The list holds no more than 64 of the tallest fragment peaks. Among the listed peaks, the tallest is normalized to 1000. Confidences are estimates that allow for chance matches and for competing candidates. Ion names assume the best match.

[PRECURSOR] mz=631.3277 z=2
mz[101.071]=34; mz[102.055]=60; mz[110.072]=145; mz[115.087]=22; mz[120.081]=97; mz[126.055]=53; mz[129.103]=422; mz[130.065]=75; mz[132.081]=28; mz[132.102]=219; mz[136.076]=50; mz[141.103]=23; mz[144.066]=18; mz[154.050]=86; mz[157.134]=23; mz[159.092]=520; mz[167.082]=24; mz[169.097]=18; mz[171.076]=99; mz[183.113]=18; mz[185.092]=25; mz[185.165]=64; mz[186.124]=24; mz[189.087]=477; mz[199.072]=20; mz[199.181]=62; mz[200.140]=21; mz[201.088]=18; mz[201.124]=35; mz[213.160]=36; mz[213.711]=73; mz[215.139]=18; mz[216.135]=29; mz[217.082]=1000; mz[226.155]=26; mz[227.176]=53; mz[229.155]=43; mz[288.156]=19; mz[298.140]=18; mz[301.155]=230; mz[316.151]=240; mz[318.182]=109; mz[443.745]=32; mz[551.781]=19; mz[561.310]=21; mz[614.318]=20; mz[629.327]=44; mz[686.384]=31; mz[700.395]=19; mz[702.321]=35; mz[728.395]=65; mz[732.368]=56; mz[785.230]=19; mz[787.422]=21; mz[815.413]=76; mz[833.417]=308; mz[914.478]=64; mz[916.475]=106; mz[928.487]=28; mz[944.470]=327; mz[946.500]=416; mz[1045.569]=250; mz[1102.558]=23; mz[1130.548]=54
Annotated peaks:
132.102 → y1
318.182 → y2
732.368 → y5
833.417 → y6
946.500 → y7
1045.569 → y8
217.082 → b2
316.151 → b3
686.384 → b6
944.470 → b8
1130.548 → b9
928.487 → y7-H2O
199.072 → b2-H2O
298.140 → b3-H2O
189.087 → a2
288.156 → a3
916.475 → a8
1102.558 → a9
185.165 → VL-CO internal
213.160 → VL internal
215.139 → LT internal
102.055 → immonium E
159.092 → immonium W
Putative peptide: SEVLTREEWL, 99%
Modified residues: none
Formula: C56H88N14O19
Calculated monoisotopic mass: 1260.6350 Da
Mass error: +4.6 ppm
Share of listed intensity explained: 66%
Bond coverage: 7 of 9
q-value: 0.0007
Species: Homo sapiens
Precursor neutral mass: 1260.641 Da
Residues the ladder does not order: S1-E2

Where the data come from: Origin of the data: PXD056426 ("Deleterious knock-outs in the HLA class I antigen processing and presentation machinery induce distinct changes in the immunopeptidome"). Species sampled: Homo sapiens. Experimental condition: strain: HAP1; material: cultured cells; extract: HLA class I immunopeptides (W6/32 immunoprecipitation). These peptides were analyzed without prior protease digestion. Fragment spectra were generated by HCD and measured on Q Exactive HF.